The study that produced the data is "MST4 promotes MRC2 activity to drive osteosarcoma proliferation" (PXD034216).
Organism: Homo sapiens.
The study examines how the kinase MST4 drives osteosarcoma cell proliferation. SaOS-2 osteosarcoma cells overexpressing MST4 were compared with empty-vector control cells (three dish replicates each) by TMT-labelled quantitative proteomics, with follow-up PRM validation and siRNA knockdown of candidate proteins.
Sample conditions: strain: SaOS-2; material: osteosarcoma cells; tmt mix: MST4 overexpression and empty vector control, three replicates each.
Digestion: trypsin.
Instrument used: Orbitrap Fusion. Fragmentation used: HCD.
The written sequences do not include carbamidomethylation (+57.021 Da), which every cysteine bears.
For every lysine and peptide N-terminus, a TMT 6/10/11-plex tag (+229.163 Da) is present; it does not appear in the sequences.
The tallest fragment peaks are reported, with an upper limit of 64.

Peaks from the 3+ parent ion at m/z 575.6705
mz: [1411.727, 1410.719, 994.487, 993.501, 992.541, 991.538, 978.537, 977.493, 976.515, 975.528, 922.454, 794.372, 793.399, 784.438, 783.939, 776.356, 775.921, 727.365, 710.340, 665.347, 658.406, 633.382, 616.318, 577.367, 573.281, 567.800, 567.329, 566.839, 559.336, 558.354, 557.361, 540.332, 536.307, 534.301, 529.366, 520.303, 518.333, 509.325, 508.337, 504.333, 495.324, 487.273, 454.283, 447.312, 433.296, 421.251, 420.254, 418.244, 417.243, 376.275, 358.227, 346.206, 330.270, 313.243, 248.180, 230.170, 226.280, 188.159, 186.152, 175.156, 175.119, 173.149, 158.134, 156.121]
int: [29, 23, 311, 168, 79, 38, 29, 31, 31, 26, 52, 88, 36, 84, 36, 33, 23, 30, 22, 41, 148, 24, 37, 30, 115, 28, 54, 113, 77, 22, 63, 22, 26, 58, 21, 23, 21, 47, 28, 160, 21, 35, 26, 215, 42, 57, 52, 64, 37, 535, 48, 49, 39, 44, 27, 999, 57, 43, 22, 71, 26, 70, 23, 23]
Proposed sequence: GGGGDHKPQGK (confident)
Formula: C66[13C]12H128N19[15N]3O21 | Monoisotopic mass: 1723.9938 Da | Bonds covered: 5 of 10 | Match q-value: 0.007 | From protein: Nucleolin (NCL, P19338) | Position in protein: 695-705 | Protein's organism: Homo sapiens | Order not fixed by the main ion series: G1-D5, P8-Q9
Assigned peaks: 230.17 whole tag, 376.28 y1, 658.41 y4, 573.28 b5, 534.30 b7^2+, 433.30 y2, 508.34 y5^2+, 710.34 b6